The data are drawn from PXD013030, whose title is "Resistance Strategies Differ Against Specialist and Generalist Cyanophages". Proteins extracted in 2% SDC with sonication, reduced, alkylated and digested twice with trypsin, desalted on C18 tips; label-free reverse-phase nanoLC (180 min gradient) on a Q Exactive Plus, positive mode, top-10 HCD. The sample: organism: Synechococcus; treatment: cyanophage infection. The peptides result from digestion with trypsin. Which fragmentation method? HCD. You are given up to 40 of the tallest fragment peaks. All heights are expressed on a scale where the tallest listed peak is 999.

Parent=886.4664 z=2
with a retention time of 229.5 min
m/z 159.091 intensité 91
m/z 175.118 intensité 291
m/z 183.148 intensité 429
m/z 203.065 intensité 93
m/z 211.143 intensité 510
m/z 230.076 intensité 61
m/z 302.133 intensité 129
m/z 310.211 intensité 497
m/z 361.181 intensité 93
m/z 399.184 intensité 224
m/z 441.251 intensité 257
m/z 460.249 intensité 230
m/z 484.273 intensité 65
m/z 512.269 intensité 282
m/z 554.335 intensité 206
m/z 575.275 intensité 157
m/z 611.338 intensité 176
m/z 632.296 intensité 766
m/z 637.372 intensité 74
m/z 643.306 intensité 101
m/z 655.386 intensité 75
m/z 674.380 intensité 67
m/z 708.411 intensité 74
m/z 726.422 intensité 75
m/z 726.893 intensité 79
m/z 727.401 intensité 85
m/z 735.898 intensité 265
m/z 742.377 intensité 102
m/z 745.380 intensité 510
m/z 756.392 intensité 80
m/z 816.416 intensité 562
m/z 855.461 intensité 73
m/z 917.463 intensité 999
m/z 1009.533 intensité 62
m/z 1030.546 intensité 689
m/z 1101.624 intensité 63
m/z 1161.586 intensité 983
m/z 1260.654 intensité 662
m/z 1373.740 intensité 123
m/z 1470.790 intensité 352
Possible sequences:
1. SDVPIVMLTALGDVADR (99%)
Modified residues: none; Calculated monoisotopic mass: 1770.9186 Da; Explained intensity: 94%; Backbone bonds with an ion: 14 of 16; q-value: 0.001; Precursor neutral mass: 1770.918 Da; Termini: one end was not made by the enzyme
Peak identities:
m/z 159.091 intensité 91 "unassigned"
m/z 175.118 intensité 291 "y1"
m/z 183.148 intensité 429 "internal-PI-CO"
m/z 203.065 intensité 93 "b2"
m/z 211.143 intensité 510 "internal-PI"
m/z 230.076 intensité 61 "unassigned"
m/z 302.133 intensité 129 "b3"
m/z 310.211 intensité 497 "internal-VPI"
m/z 361.181 intensité 93 "y3"
m/z 399.184 intensité 224 "b4"
m/z 441.251 intensité 257 "internal-PIVM"
m/z 460.249 intensité 230 "y4"
m/z 484.273 intensité 65 "a5"
m/z 512.269 intensité 282 "b5"
m/z 554.335 intensité 206 "internal-PIVML"
m/z 575.275 intensité 157 "y5"
m/z 611.338 intensité 176 "b6"
m/z 632.296 intensité 766 "y6"
m/z 637.372 intensité 74 "unassigned"
m/z 643.306 intensité 101 "unassigned"
m/z 655.386 intensité 75 "internal-PIVMLT"
m/z 674.380 intensité 67 "unassigned"
m/z 708.411 intensité 74 "unassigned"
m/z 726.422 intensité 75 "unassigned"
m/z 726.893 intensité 79 "y14-H2O²⁺"
m/z 727.401 intensité 85 "y14-H2O²⁺ 13C"
m/z 735.898 intensité 265 "y14²⁺"
m/z 742.377 intensité 102 "b7"
m/z 745.380 intensité 510 "y7"
m/z 756.392 intensité 80 "unassigned"
m/z 816.416 intensité 562 "y8"
m/z 855.461 intensité 73 "b8"
m/z 917.463 intensité 999 "y9"
m/z 1009.533 intensité 62 "b10-H2O"
m/z 1030.546 intensité 689 "y10"
m/z 1101.624 intensité 63 "unassigned"
m/z 1161.586 intensité 983 "y11"
m/z 1260.654 intensité 662 "y12"
m/z 1373.740 intensité 123 "y13"
m/z 1470.790 intensité 352 "y14"